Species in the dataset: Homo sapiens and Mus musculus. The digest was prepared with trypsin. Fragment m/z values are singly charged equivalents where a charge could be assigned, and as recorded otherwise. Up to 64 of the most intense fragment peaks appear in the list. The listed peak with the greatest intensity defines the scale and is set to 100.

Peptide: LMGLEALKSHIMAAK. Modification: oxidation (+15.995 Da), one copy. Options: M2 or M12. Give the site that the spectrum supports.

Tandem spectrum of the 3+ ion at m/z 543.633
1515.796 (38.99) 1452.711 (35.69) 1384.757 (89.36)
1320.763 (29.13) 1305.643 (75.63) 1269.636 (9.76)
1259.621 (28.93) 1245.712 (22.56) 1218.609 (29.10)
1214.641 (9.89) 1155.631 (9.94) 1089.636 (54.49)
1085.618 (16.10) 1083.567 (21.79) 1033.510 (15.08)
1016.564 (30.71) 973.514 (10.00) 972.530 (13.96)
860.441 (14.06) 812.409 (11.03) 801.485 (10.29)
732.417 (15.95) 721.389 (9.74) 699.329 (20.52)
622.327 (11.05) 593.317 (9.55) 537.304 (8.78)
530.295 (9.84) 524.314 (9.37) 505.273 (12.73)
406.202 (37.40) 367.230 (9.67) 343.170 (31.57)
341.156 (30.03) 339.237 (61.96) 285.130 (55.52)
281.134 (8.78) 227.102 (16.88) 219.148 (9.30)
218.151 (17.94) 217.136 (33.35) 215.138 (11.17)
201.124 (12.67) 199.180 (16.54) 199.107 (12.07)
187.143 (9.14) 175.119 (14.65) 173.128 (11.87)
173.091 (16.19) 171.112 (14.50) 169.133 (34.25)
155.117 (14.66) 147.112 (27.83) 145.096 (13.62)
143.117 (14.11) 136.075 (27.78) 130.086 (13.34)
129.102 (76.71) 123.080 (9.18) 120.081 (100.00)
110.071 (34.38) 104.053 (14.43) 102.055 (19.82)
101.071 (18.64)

The modification resides on M12; written in full, LMGLEALKSHIM(ox)AAK. The observation of y10 at 1085.618, y11 at 1214.641 and y13 at 1384.757 is consistent with M12 and inconsistent with M2.

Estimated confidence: fairly confident
Fragment matches:
102.055 Imm-E
104.053 Imm-M
110.071 Imm-H
129.102 y1-H2O
130.086 y1-NH3
145.096 y3²⁺
147.112 y1
201.124 y2-NH3
217.136 a2
218.151 y2
1085.618 y10
1214.641 y11
1320.763 y13-CH4SO
1384.757 y13
1515.796 y14